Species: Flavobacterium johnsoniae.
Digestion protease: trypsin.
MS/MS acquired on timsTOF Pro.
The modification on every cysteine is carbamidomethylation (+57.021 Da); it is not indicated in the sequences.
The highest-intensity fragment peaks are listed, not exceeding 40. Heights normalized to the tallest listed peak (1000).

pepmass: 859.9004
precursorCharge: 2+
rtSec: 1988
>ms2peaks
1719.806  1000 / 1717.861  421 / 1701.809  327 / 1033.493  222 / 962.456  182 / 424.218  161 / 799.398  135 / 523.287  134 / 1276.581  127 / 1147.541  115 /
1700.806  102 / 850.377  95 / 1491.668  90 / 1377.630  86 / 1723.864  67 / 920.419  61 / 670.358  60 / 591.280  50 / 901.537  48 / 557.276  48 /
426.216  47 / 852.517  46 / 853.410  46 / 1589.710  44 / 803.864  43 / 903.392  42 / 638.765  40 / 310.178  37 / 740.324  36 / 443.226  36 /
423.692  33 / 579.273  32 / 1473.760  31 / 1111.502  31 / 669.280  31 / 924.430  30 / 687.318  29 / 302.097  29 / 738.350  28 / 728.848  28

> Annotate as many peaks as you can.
[(310.178, "y(2)"), (424.218, "y(3)"), (443.226, "b(4)"), (523.287, "y(4)"), (669.280, "b(6)-NH3"), (670.358, "y(5)"), (740.324, "b(7)-NH3"), (799.398, "y(6)"), (903.392, "b(8)-NH3"), (920.419, "b(8)"), (962.456, "y(7)"), (1033.493, "y(8)"), (1147.541, "y(9)"), (1276.581, "y(10)"), (1377.630, "y(11)"), (1491.668, "y(12)")]

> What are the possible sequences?
LNNTENAYEFVNYK
Estimated probability: 99%

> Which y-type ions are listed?
y2, y3, y4, y5, y6, y7, y8, y9, y10, y11 and y12.

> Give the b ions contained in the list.
b4 and b8.

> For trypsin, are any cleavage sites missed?
It has none.

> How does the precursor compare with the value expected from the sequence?
Against the calculated m/z of 859.9047, the error is -5.0 ppm.